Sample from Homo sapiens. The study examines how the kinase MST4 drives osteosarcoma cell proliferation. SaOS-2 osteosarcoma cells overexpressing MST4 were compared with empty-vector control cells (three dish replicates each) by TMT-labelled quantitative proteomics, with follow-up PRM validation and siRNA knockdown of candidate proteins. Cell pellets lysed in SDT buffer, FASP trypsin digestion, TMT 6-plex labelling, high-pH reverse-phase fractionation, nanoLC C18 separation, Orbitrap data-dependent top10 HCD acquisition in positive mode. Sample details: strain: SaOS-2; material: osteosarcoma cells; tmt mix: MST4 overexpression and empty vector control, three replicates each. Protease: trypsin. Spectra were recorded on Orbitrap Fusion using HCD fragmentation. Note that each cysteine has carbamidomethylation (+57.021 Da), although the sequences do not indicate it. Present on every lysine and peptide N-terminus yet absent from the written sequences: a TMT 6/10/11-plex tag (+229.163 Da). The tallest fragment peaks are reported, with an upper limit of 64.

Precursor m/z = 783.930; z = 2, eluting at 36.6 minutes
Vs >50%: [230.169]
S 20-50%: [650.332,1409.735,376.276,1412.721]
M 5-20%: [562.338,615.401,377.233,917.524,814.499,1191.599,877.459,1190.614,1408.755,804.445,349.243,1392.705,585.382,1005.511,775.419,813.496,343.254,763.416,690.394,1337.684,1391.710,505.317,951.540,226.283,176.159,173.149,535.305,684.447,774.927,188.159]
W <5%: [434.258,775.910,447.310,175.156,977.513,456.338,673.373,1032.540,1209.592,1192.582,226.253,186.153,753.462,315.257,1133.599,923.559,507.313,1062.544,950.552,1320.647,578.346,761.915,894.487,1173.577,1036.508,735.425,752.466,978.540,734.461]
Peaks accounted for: 376.276 -> y1 +K; 505.317 -> y2 +E; 562.338 -> y3 +G; 690.394 -> y4 +Q; 804.445 -> y5 +N; 917.524 -> y6 +L; 1032.540 -> y7 +D; 1133.599 -> y8 +T; 1190.614 -> y9 +G; 377.233 -> b1 +F; 434.258 -> b2 +G; 535.305 -> b3 +T; 650.332 -> b4 +D; 763.416 -> b5 +L; 877.459 -> b6 +N; 1005.511 -> b7 +Q; 1062.544 -> b8 +G; 1191.599 -> b9 +E; 673.373 -> y4-NH3; 1173.577 -> b9-H2O; 349.243 -> a1; 507.313 -> a3; 735.425 -> a5; 774.927 -> prec-H2O++; 775.419 -> prec-NH3++; 230.169 -> tag ion
Possible peptides:
1. FGTDLNQGEK - 99%
Chemical formula: C63[13C]8H113N15[15N]2O22 | Monoisotopic mass: 1565.8455 Da | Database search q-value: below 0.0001 | Protein's organism: Homo sapiens